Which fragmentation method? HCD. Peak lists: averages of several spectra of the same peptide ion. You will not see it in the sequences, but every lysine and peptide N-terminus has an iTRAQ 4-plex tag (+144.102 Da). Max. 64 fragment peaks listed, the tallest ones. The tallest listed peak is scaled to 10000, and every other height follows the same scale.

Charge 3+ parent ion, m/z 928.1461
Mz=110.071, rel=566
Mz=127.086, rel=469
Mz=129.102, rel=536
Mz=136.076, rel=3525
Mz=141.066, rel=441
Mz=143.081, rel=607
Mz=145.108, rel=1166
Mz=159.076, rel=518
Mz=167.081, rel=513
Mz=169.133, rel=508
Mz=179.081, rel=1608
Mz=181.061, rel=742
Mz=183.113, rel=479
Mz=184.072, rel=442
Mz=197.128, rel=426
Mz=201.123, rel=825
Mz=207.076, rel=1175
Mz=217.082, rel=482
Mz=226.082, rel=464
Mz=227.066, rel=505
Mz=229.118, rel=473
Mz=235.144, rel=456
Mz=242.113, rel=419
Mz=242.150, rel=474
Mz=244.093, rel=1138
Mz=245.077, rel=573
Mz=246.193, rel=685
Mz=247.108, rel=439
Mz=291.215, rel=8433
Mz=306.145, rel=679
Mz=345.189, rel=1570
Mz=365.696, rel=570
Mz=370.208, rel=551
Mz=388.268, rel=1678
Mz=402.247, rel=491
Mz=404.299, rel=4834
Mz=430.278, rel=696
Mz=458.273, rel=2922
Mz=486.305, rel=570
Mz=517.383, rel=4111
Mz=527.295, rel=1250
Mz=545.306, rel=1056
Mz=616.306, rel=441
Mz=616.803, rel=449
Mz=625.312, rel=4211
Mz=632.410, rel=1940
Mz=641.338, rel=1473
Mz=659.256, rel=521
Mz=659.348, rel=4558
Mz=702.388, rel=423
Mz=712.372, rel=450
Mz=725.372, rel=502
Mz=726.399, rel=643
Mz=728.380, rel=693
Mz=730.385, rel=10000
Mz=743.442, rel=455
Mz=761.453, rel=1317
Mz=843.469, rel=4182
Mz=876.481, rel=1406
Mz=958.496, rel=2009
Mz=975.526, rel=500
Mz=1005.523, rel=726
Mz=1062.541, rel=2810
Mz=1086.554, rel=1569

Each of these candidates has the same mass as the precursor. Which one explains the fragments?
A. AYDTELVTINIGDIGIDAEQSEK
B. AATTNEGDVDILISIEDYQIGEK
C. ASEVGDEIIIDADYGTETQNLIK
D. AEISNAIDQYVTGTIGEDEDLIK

The answer is D, AEISNAIDQYVTGTIGEDEDLIK. b and y ions matched to peaks: 1 for A, 1 for B, 3 for C and 16 for D.

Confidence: 0.99
Fragment ions:
mz,ion
730.385,b6
291.215,y1
404.299,y2
659.348,b5
843.469,b7
517.383,y3
136.076,imm. Y
458.273,b3
1062.541,y8
958.496,b8
632.410,y4
345.189,b2
1086.554,b9
641.338,b5-H2O
876.481,y6
761.453,y5
527.295,b4-H2O
145.108,whole tag
244.093,int. DQ
545.306,b4
201.123,int. IS
1005.523,y7
430.278,a3
245.077,int. ED
159.076,int. TG
227.066,int. ED-H2O
217.082,int. ED-CO
183.113,int. IS-H2O
229.118,int. ID
743.442,y5-H2O
712.372,b6-H2O
141.066,int. TG-H2O
702.388,a6